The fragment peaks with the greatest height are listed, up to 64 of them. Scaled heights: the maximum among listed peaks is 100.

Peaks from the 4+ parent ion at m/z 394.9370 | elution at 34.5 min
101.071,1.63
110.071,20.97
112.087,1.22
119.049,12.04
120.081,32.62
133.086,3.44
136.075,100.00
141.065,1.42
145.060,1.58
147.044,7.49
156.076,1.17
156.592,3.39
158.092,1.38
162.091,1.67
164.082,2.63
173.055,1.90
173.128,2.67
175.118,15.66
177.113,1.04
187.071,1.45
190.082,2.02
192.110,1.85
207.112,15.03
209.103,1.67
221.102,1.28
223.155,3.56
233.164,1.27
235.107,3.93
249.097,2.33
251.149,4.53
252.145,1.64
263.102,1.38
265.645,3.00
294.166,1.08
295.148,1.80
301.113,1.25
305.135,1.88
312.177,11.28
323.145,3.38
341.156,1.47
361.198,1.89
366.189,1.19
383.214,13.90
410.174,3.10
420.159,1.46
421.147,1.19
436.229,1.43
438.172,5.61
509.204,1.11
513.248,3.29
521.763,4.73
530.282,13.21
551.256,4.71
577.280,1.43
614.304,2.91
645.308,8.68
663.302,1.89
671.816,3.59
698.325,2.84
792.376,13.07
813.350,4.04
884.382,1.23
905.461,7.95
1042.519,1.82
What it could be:
- YAN(deam)GQHLFDFAHR	98%
Mods: deamidation on N3
Elemental formula: C72H97N21O20
Theoretical neutral mass: 1575.7219 Da
Taxon: Homo sapiens
Assignments: immonium Q at 101.071, immonium H at 110.071, immonium R-NH3 at 112.087, immonium F at 120.081, immonium Y at 136.075, int. N(deam)G-CO at 145.060, y2²⁺ at 156.592, y1-NH3 at 158.092, int. N(deam)G at 173.055, y1 at 175.118, int. AN(deam) at 187.071, y3²⁺ at 192.110, a2 at 207.112, int. AH at 209.103, int. HL-CO at 223.155, b2 at 235.107, int. HL at 251.149, int. FD at 263.102, y4²⁺ at 265.645, y2-H2O at 294.166, y2-NH3 at 295.148, int. N(deam)GQ at 301.113, y2 at 312.177, int. GQH at 323.145, y3-NH3 at 366.189, y3 at 383.214, int. GQHL at 436.229, int. N(deam)GQH at 438.172, int. HLFD at 513.248, y8²⁺ at 521.763, y4 at 530.282, y9-NH3²⁺ at 577.280, y10²⁺ at 614.304, y5 at 645.308, y11-NH3²⁺ at 663.302, y11²⁺ at 671.816, y12-H2O²⁺ at 698.325, y6 at 792.376, y7 at 905.461, y8 at 1042.519

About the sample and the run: Organism of origin: Homo sapiens. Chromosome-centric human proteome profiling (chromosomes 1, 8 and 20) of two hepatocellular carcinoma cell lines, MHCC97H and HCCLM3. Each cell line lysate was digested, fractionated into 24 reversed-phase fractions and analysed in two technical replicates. For these spectra the fragmentation method was HCD.